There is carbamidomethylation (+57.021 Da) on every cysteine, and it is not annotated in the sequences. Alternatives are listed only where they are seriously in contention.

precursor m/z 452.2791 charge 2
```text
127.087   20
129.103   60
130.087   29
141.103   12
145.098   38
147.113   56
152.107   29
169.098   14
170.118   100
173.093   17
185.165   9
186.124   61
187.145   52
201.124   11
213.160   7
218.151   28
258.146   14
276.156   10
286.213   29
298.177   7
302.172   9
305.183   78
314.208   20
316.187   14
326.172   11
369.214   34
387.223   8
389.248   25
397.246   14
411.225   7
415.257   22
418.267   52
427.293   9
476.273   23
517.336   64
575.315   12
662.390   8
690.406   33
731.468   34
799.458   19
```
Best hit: ATK(+86.04)LKEK 90%
Molecular formula: C40H74N10O13
Precursor error: -0.0 ppm
Bond coverage: 4 of 6
Order not shown by the fragments: A1-T2, L4-K5
Assigned peaks:
```text
127.087   20 (n/a)
129.103   60 (y1-H2O)
130.087   29 (y1-NH3)
141.103   12 (n/a)
145.098   38 (a2)
147.113   56 (y1)
152.107   29 (n/a)
169.098   14 (n/a)
170.118   100 (n/a)
173.093   17 (b2)
185.165   9 (n/a)
186.124   61 (n/a)
187.145   52 (n/a)
201.124   11 (n/a)
213.160   7 (n/a)
218.151   28 (n/a)
258.146   14 (y2-H2O)
276.156   10 (y2)
286.213   29 (n/a)
298.177   7 (n/a)
302.172   9 (n/a)
305.183   78 (n/a)
314.208   20 (n/a)
316.187   14 (n/a)
326.172   11 (n/a)
369.214   34 (b3-H2O)
387.223   8 (b3)
389.248   25 (n/a)
397.246   14 (n/a)
411.225   7 (n/a)
415.257   22 (n/a)
418.267   52 (n/a)
427.293   9 (n/a)
476.273   23 (n/a)
517.336   64 (y4)
575.315   12 (n/a)
662.390   8 (n/a)
690.406   33 (n/a)
731.468   34 (y5)
799.458   19 (n/a)
```

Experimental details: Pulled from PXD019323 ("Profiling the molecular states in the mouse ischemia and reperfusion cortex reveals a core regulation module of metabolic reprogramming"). Origin (species): Mus musculus. The study examines how lactate accumulating during the ischemia stage of ischemic stroke affects brain injury through protein lysine lactylation. Label-free proteome and lactylproteome profiling compared mouse ischemic cortex from sham mice, mice after 6 h ischemia, and mice after 1.5 h ischemia plus 24 h reperfusion, with three replicates per group. Proteins were subjected to digestion with trypsin. Measured on Q Exactive Plus (HCD).